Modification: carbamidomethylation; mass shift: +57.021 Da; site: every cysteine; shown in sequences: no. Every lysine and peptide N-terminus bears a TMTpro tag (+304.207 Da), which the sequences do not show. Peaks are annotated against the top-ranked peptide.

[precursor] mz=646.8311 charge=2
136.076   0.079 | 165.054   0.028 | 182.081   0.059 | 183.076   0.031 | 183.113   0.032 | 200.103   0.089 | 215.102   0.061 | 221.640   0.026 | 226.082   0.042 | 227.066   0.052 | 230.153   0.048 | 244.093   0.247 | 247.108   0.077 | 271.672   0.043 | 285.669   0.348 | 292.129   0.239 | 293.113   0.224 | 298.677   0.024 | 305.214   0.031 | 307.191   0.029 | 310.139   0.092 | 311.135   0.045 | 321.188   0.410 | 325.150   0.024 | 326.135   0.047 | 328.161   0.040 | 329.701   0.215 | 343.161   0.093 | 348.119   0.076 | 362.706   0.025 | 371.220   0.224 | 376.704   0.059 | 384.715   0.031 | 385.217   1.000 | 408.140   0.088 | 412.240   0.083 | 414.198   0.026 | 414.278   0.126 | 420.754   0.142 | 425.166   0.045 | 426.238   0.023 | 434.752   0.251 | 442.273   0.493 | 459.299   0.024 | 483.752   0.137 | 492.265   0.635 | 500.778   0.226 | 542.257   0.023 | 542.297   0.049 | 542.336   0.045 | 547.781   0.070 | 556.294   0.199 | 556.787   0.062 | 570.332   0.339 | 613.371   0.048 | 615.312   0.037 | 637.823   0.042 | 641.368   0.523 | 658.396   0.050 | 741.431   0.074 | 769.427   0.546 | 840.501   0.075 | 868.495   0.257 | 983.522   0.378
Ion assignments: y1 (182.081); y2 (310.139); y3 (425.166); b1 (442.273); b2 (570.332); b3 (641.368); b4 (769.427); b4 2+ (385.217); b5 (868.495); b5 2+ (434.752); b6 (983.522); b6 2+ (492.265); b7 2+ (556.294); y2-H2O (292.129); y2-NH3 (293.113); y3-NH3 (408.140); b4-NH3 2+ (376.704); b5-NH3 2+ (426.238); b6-NH3 2+ (483.752); b7-NH3 2+ (547.781); a1 (414.278); a2 (542.336); a3 (613.371); a4 (741.431); a5 (840.501); precursor-H2O 2+ (637.823); internal QA (200.103); internal VD (215.102); internal DQ (244.093); internal QAQ (328.161); internal QVD (343.161); internal AQVD (414.198); Y immonium (136.076); tag ion (305.214)
Top candidate: HQAQVDQY (confidence 99%)
Modifications: only the fixed ones | Calculated mass: 1291.6482 Da | Matched intensity: 72% | Bond coverage: 7 of 7 | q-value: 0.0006 | Source protein: Reticulon-1 (Rtn1, Q8K0T0) | Residues: 746-753 | Species: Mus musculus | Precursor neutral mass: 1291.648 Da | Residues the ladder does not order: none

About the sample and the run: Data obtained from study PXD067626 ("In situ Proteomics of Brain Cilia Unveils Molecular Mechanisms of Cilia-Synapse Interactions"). Organism of origin: Mus musculus. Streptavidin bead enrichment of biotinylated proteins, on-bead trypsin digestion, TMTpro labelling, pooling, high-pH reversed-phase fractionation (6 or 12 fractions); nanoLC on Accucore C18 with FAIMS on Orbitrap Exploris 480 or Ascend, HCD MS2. Sample conditions: extract: streptavidin-enriched biotinylated proteins; fraction: fraction 2. Digestion enzyme: trypsin. Precursor fragmentation: HCD.